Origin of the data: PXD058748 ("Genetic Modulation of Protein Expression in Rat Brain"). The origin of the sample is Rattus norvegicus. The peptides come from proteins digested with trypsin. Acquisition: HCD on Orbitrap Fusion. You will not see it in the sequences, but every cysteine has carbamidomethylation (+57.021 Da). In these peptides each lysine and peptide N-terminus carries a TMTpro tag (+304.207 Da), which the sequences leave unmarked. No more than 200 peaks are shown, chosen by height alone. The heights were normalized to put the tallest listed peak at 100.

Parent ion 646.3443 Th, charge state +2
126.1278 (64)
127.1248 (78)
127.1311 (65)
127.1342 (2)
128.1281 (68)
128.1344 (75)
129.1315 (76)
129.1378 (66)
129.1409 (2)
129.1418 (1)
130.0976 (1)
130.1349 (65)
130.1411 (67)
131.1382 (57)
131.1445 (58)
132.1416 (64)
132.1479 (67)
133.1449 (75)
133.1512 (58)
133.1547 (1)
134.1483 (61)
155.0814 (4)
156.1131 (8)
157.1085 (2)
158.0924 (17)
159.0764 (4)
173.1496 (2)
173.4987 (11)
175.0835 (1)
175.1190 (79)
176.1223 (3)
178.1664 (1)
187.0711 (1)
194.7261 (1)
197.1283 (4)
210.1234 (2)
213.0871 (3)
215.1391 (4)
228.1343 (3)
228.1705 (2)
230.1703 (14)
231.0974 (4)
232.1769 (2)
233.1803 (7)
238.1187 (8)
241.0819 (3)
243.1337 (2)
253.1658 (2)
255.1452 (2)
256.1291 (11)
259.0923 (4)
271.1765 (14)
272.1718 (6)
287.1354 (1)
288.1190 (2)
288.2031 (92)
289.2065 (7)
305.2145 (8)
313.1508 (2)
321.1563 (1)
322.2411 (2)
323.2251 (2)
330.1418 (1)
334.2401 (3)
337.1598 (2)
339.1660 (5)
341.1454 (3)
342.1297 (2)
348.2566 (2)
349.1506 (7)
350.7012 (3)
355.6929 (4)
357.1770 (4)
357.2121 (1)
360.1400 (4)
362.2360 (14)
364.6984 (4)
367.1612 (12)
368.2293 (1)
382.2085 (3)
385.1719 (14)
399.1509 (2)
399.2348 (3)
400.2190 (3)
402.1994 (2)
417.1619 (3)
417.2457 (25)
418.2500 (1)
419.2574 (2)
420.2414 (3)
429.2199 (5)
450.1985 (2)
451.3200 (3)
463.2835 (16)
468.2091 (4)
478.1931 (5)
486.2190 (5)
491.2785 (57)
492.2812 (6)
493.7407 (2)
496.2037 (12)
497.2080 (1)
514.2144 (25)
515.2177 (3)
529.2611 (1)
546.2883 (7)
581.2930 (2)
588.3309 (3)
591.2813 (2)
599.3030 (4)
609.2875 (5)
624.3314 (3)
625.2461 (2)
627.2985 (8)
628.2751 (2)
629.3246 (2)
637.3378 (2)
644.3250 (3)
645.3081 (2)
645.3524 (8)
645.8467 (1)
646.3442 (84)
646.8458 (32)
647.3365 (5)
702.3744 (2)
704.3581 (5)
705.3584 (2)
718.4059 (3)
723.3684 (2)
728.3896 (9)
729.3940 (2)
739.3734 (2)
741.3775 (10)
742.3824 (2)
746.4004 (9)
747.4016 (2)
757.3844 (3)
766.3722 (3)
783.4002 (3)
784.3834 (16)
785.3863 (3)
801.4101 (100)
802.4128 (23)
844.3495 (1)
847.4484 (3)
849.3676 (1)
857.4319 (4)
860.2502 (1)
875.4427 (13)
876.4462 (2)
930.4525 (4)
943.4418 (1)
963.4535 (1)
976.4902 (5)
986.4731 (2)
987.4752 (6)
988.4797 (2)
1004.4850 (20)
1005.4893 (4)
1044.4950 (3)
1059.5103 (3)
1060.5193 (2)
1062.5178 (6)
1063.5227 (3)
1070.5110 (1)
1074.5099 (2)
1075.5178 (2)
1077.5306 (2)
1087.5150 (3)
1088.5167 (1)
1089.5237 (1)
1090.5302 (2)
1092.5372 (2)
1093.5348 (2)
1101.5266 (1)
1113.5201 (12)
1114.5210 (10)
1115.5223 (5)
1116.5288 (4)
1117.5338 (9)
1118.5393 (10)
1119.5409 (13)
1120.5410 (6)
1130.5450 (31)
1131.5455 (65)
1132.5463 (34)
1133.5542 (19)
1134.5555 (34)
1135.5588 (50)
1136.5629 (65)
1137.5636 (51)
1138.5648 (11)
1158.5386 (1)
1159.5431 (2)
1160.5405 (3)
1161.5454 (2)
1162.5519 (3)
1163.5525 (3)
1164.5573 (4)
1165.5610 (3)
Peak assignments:
mz,ion
175.12,y1
288.20,y2
417.25,y3
546.29,y4
704.36,y6
801.41,y7
930.45,y8
362.24,b1
491.28,b2
588.33,b3
746.40,b5
875.44,b6
1004.49,b7
157.11,y1-H2O
158.09,y1-NH3
271.18,y2-NH3
399.23,y3-H2O
400.22,y3-NH3
529.26,y4-NH3
629.32,y5-H2O
783.40,y7-H2O
784.38,y7-NH3
728.39,b5-H2O
857.43,b6-H2O
986.47,b7-H2O
334.24,a1
463.28,a2
718.41,a5
847.45,a6
976.49,a7
637.34,parent-H2O^2
646.34,parent^2
155.08,internal PG
159.08,internal GT
213.09,internal TE-H2O
215.14,internal EI-CO
231.10,internal TE
238.12,internal PGT-H2O
241.08,internal EE-H2O
243.13,internal EI
256.13,internal PGT
259.09,internal EE
288.12,internal GTE
342.13,internal TEE-H2O
360.14,internal TEE
385.17,internal EPGT
417.16,internal GTEE
514.21,internal PGTEE
627.30,internal PGTEEI
305.21,whole tag
126.13,reporter ion
127.12,reporter ion
127.13,reporter ion
127.13,reporter ion
128.13,reporter ion
128.13,reporter ion
129.13,reporter ion
129.14,reporter ion
129.14,reporter ion
129.14,reporter ion
130.13,reporter ion
130.14,reporter ion
131.14,reporter ion
131.14,reporter ion
132.14,reporter ion
132.15,reporter ion
133.14,reporter ion
133.15,reporter ion
133.15,reporter ion
134.15,reporter ion
176.12,y1+i
289.21,y2+i
418.25,y3+i
492.28,b2+i
515.22,internal PGTEE+i
646.85,parent^2+i
705.36,y6+i
729.39,b5-H2O+i
747.40,b5+i
785.39,y7-NH3+i
802.41,y7+i
876.45,b6+i
1005.49,b7+i
Leading candidate: GEPGTEEIR 99%
PTMs: only the fixed ones | Monoisotopic mass: 1290.6740 Da | Error: +0.0 ppm | Matched intensity: 72% | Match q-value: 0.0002 | Measured neutral mass: 1290.674 Da